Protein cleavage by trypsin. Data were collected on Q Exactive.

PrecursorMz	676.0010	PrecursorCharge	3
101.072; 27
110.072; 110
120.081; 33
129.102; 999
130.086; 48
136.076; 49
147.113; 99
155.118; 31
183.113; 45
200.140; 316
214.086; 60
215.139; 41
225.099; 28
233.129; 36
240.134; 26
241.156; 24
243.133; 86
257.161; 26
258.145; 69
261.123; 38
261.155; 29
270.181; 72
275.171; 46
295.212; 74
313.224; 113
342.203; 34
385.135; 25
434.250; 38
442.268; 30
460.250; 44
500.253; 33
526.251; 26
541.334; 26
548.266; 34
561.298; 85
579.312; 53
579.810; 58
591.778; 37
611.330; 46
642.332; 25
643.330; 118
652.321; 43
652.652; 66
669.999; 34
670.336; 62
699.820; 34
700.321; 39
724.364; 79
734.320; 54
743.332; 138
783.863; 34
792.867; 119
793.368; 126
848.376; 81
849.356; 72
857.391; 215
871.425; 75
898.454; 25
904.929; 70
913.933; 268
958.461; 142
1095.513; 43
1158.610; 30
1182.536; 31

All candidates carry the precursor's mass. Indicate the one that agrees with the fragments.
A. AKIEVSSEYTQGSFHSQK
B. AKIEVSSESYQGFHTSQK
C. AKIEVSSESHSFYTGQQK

Answer: C (AKIEVSSESHSFYTGQQK). Matched b and y ions by option: 13 for A, 15 for B and 21 for C.

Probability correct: 99%
Assigned peaks: 129.102 y1-H2O; 200.140 b2; 913.933 y16^2; 857.391 y15^2; 958.461 y8; 743.332 y13^2; 793.368 y14^2+i; 792.867 y14^2; 313.224 b3; 110.072 immonium H; 147.113 y1; 243.133 internal IE; 561.298 y5; 848.376 y15-H2O^2; 724.364 y6; 871.425 y7; 295.212 b3-H2O; 904.929 y16-H2O^2; 258.145 y2-NH3; 652.652 y17^3+i; 670.336 prec-NH3^3; 734.320 y13-H2O^2; 136.076 immonium Y; 130.086 y1-NH3; 275.171 y2; 611.330 b6-NH3; 183.113 b2-NH3; 460.250 y4; 1095.513 y9; 652.321 y17^3; 215.139 internal IE-CO; 700.321 y12^2+i; 591.778 y10^2; 669.999 prec-H2O^3; 783.863 b14^2; 548.266 y9^2; 342.203 internal IEV; 699.820 y12^2; 120.081 immonium F; 1182.536 y10; 442.268 b4; 225.099 internal SH; 101.072 immonium Q; 526.251 b10-NH3^2; 257.161 y2-H2O; 541.334 b5